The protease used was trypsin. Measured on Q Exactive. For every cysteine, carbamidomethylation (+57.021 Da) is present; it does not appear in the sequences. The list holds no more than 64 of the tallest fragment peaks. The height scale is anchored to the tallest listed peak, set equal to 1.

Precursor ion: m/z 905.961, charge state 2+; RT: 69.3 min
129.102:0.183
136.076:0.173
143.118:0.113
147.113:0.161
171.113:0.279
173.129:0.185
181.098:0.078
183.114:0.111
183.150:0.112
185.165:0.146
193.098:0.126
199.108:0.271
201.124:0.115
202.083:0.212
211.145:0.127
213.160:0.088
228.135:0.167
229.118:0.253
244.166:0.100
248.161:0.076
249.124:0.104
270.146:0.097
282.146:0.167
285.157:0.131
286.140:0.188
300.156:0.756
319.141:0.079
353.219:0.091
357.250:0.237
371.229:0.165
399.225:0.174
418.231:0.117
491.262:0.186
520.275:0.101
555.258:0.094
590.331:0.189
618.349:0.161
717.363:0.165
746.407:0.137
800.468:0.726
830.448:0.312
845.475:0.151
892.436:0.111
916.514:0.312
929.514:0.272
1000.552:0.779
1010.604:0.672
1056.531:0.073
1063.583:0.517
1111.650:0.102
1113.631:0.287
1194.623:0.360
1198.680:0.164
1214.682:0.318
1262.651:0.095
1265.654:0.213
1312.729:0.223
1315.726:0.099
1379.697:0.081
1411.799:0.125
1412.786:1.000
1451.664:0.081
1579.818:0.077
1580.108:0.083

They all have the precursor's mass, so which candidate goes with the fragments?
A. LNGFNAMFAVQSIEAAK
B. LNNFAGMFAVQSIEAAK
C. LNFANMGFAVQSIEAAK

Selected: A, LNGFNAMFAVQSIEAAK.

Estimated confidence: 0.99
Peak labels:
* 129.102 = y1-H2O
* 147.113 = y1
* 201.124 = y2-NH3
* 228.135 = b2
* 285.157 = b3
* 418.231 = y4
* 618.349 = y6
* 746.407 = y7
* 845.475 = y8
* 916.514 = y9
* 1063.583 = y10
* 1194.623 = y11
* 1265.654 = y12
* 1379.697 = y13
Further peaks fit a co-eluting peptide: SIPTPTTIAVINMDPLK (2+, m/z 906.01): y3 357.250, b4 399.225, y6 717.363, y7 830.448, y8 929.514, y9 1000.552, y10 1113.631, y11 1214.682, y12 1315.726, y13 1412.786